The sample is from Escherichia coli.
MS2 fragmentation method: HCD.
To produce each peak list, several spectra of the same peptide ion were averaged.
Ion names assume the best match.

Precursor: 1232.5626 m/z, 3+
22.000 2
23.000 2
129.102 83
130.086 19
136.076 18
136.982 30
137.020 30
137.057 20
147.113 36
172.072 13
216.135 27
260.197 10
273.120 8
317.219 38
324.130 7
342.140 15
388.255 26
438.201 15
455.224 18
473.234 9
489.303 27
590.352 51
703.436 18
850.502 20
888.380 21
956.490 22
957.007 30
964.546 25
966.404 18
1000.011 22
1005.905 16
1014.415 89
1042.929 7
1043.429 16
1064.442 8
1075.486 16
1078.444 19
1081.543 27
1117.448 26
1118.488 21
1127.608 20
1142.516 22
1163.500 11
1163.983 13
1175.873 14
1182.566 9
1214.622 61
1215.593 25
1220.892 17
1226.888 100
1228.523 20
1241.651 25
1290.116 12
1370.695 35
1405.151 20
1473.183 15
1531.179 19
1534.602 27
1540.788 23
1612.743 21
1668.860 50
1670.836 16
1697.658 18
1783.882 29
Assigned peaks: 147.113 (y1), 260.197 (y2), 317.219 (y3), 388.255 (y4), 489.303 (y5), 590.352 (y6), 703.436 (y7), 850.502 (y8), 964.546 (y9), 1127.608 (y10), 1241.651 (y11), 1370.695 (y12), 1540.788 (y14), 1668.860 (y16), 1783.882 (y17), 956.490 (y18++), 1000.011 (y19++), 1081.543 (y20++), 1182.566 (y22++), 1290.116 (y24++), 1473.183 (y27++), 172.072 (b2), 273.120 (b3), 473.234 (b5), 888.380 (b8), 1117.448 (b10), 1534.602 (b14), 1697.658 (b15), 1014.415 (b18++), 1042.929 (b19++), 1078.444 (b20++), 1163.500 (b22++), 129.102 (y1-H2O), 130.086 (y1-NH3), 342.140 (b4-H2O), 455.224 (b5-H2O), 1005.905 (b18-NH3++), 1226.888 (prec-NH3+++), 216.135 (internal SK), 136.076 (imm Y), 957.007 (y18++ M+1), 1043.429 (b19++ M+1), 1163.983 (b22++ M+1)
Peptide matches:
1) GNTSLYDHNDNTSDYSKN[+0.9840]GAGIENYNFITTAGLK: 99%
Share of listed intensity explained: 74% | Stretches of unproven order: G1-N2, S4-L5, Y6-D7, N9-D10, N11-T12, S13-D14, G21-I22